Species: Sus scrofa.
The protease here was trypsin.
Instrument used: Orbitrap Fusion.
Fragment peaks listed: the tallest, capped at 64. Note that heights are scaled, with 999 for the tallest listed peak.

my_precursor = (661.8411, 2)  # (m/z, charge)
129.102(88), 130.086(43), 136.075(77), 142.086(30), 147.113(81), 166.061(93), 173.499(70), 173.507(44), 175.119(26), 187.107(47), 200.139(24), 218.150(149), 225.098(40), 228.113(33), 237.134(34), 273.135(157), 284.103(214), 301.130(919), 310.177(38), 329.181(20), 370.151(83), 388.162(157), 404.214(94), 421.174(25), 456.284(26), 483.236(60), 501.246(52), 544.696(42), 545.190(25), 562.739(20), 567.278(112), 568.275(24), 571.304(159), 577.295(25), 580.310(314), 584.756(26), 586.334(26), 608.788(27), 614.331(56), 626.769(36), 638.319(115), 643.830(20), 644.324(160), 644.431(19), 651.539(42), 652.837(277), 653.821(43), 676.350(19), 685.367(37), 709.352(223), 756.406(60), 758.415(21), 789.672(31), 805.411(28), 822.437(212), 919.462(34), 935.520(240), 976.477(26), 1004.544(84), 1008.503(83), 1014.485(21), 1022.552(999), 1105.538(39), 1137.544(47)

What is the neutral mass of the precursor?
Subtract 1.00728 from the m/z and multiply the result by 2: 1321.668 Da.

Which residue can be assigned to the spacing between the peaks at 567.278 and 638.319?
For a gap of 71.041, the match is alanine (A), with residue mass 71.037.

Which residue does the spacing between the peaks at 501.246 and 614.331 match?
That is a gap of 113.085, so it matches leucine or isoleucine (L/I) (residue mass 113.084).

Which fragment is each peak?
129.102 y1-H2O, 130.086 y1-NH3, 136.075 immonium Y, 147.113 y1, 200.139 y2-H2O, 218.150 y2, 225.098 int HS, 273.135 a2, 301.130 b2, 329.181 y3-H2O, 370.151 b3-H2O, 388.162 b3, 404.214 y4, 421.174 int AYGE, 483.236 b4-H2O, 501.246 b4, 567.278 y5, 571.304 y11-H2O 2+, 580.310 y11 2+, 586.334 a5, 614.331 b5, 638.319 y6, 652.837 precursor-H2O 2+, 685.367 b6, 709.352 y7, 756.406 b7, 805.411 y8-NH3, 822.437 y8, 919.462 b8, 935.520 y9, 1004.544 y10-H2O, 1022.552 y10, 1105.538 b10

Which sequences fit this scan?
1. YHSLLAAYGEAK (confidence 99%)

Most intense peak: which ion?
That peak, m/z 1022.552, is y10: the last 10 residues (SLLAAYGEAK), charge 1+.

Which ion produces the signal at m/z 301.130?
m/z 301.130 represents b2, namely the first 2 residues (YH), charge 1+.